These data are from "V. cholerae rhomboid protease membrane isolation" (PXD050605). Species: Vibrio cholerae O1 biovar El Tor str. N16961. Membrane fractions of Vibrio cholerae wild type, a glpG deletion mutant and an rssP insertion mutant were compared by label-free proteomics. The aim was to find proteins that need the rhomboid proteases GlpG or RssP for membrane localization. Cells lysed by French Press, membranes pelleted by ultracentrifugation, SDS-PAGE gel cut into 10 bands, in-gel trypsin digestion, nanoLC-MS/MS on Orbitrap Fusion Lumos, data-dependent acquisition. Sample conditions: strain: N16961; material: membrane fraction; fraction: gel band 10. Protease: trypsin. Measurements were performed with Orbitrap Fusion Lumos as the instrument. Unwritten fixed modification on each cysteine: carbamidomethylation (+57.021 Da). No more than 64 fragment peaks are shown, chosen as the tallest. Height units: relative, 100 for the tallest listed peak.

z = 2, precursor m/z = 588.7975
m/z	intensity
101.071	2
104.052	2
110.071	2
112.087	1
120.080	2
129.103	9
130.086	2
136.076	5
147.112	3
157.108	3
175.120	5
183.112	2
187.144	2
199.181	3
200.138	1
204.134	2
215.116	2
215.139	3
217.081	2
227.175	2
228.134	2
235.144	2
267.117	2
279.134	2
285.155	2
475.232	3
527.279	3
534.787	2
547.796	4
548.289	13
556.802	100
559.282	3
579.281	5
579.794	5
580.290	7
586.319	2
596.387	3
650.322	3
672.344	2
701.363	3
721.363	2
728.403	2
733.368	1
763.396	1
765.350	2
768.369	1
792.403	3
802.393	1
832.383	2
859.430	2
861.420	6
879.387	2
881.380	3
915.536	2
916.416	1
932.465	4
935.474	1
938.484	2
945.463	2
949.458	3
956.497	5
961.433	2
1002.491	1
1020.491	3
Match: RPSM[+15.9949]TGWIGR
ID confidence: 90%
Mods: oxidation on M4
Calculated monoisotopic mass: 1175.5870 Da
Precursor error: -5.5 ppm
Share of listed intensity explained: 51%
Species: Vibrio cholerae
Observed mass: 1175.580 Da
Residues the ladder does not order: P2-W7
Identified fragments: {"y1": 175.12, "y9": 1020.49, "b7": 832.38, "b8": 945.46, "b9": 1002.49, "y1-H2O": 157.11, "y2-NH3": 215.12, "y6-NH3": 672.34, "y9-CH4SO": 956.50, "b9-CH4SO": 938.48, "p-CH4SO^2+": 556.80, "p-H2O^2+": 579.79, "p-NH3^2+": 580.29, "imm(M)": 104.05, "imm(R-NH3)": 112.09}